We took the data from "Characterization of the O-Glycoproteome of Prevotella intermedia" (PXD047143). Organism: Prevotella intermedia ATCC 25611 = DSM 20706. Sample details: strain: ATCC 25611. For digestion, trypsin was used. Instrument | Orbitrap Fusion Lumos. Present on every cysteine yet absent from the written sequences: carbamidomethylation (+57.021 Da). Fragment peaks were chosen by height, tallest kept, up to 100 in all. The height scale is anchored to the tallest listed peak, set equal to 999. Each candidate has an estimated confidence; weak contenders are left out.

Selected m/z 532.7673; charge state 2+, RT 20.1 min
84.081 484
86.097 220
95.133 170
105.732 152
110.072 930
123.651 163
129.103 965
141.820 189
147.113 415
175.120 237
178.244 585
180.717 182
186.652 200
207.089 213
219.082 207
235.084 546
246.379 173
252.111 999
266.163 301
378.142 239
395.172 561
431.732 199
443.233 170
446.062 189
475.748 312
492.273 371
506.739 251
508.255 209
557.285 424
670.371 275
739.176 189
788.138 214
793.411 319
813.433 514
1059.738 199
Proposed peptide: NHE(+14.02)IWSHK, 0.90
PTMs: methylation on E3 | Intensity explained: 63% | Bond coverage: 5 of 7 | Observed mass: 1063.520 Da | Residues the ladder does not order: W5-H7
Peak annotations:
84.081  imm K-NH3
86.097  imm L/I
110.072  imm H
129.103  y1-H2O
147.113  y1
235.084  b2-NH3
252.111  b2
266.163  y2-H2O
378.142  b3-NH3
395.172  b3
443.233  internal E(+14.02)IW
475.748  y7^2
508.255  b4
557.285  y4
670.371  y5
813.433  y6